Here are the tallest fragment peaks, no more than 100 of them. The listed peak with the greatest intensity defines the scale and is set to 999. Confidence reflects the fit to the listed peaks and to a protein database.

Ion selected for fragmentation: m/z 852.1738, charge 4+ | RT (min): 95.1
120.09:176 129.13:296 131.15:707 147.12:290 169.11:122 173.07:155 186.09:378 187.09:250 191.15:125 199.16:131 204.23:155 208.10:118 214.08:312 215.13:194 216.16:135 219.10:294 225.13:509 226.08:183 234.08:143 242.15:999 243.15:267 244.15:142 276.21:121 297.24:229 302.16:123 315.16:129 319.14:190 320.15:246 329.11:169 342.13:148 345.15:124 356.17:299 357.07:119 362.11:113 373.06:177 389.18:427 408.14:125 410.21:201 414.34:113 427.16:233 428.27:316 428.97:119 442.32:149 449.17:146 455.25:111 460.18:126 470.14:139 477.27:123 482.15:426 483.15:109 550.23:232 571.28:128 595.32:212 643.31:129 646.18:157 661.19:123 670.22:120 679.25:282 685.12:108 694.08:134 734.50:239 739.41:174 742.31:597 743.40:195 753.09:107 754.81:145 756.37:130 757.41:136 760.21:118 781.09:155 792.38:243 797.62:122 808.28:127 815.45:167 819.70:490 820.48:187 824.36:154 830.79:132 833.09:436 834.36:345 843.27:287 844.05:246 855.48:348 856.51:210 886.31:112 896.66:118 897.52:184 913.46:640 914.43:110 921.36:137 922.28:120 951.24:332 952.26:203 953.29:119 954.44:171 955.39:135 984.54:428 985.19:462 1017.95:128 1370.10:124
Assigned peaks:
y1 +K 147.12
y2 +S 234.08
y3 +Q 362.11
y4 +S 449.17
y5 +T 550.23
y6 +E 679.25
y7 +I 792.38
y8 +E 921.36
y14^2 833.09
y16^2 +DK 954.44
y23^3 913.46
y24^3 +I 951.24
b2 +LQ 242.15
b3 +N 356.17
b4 +V 455.25
b7 +TIS 756.37
b17^2 984.54
y1-H2O 129.13
y3-NH3 345.15
b7-NH3 739.41
a2 214.08
y4^2 or b2-NH3 225.13
immonium F 120.09
Candidates:
1. LQNVTISQLFKPEDKPEQEEMEIETSQSK (high)
Modifications: none
Precursor error: +0.1 ppm
Explained intensity: 31%
Bonds covered: 17 of 28
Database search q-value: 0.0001
Organism: Mus musculus
Neutral mass: 3404.666 Da
Residues whose order the peaks leave open: L1-Q2, Q8-E13, D14-K15, P16-E17, Q18-M21

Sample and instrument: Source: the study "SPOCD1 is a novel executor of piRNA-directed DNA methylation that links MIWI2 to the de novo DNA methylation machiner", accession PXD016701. Sample organism: Mus musculus. Recorded for this sample: material: foetal testis; time: embryonic day 16.5; genotype: Spocd1 HA-tagged (Spocd1HA/+); treatment: benzonase; extract: anti-HA immunoprecipitation. Peptides were produced with trypsin as the protease. The fragmentation method was HCD, and the measurements were made on Orbitrap Fusion Lumos. Fragment m/z values are accurate only to about 0.5.